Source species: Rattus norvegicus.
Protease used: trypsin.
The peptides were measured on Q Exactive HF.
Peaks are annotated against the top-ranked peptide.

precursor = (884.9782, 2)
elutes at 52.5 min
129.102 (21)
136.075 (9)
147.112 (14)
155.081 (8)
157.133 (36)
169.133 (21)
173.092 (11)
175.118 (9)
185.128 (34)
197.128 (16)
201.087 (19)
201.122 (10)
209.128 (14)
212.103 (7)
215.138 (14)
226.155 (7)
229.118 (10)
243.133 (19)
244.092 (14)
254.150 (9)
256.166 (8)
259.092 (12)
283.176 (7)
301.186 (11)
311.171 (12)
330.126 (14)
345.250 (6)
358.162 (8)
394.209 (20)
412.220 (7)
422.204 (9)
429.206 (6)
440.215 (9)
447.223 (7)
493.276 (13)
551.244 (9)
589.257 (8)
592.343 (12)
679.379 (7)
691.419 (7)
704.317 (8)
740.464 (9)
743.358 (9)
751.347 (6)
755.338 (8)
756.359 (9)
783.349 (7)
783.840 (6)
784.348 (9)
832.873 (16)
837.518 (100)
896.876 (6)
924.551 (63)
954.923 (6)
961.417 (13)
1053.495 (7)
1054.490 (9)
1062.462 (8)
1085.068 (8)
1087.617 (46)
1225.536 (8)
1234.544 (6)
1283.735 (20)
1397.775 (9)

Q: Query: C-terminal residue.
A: Lysine, i.e. K.

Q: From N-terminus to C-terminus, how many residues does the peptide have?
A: Peptide length = 17 residues.

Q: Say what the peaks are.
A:
147.112,y1
345.250,y3
740.464,y7
837.518,y8
924.551,y9
1087.617,y10
1283.735,y12
1397.775,y14
243.133,b2
129.102,y1-H2O
215.138,a2
212.103,int. GGP
244.092,int. EGG
254.150,int. GPV
311.171,int. GGPV
394.209,int. PPAQ
447.223,int. PVYS
493.276,int. PPAQV
592.343,int. PPAQVV
136.075,imm(Y)

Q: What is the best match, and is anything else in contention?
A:
- LEEGGPVYSPPAQVVVK | confident

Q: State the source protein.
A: Mitochondrial proton/calcium exchanger protein (Letm1, Q5XIN6), residues 133 to 149.

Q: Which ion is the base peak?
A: The peak at m/z 837.518 comes from y8, that is, the last 8 residues (PPAQVVVK), charge 1+.

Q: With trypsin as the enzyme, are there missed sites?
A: Count: 0.

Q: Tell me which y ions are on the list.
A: y1, y3, y7, y8, y9, y10, y12 and y14.